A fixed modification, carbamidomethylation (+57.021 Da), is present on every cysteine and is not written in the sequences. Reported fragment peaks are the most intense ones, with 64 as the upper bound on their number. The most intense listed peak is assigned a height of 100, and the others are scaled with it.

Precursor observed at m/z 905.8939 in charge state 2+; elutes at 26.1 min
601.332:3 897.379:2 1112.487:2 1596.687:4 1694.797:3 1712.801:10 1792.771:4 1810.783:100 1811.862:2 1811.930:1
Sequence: VDNLTY[+79.9663]RTS[+79.9663]PDTLR (30%) / VDNLT[+79.9663]YRTS[+79.9663]PDTLR (10%) / VDNLTYRT[+79.9663]S[+79.9663]PDTLR (5%)
Localization is not certain.
Measured neutral mass: 1809.773 Da
Peaks accounted for (first sequence):
601.332 3 y5
897.379 2 parent-NH3++
1112.487 2 b9-H3PO4
1596.687 4 y12
1694.797 3 unknown
1712.801 10 unknown
1792.771 4 unknown
1810.783 100 parent
1811.862 2 unknown
1811.930 1 unknown

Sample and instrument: Sample: Homo sapiens. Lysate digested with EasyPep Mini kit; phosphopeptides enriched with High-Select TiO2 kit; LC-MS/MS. Sample details: strain: HEK293T; material: cell lysate; extract: TiO2 phosphopeptide enrichment. Proteolytic enzyme: trypsin.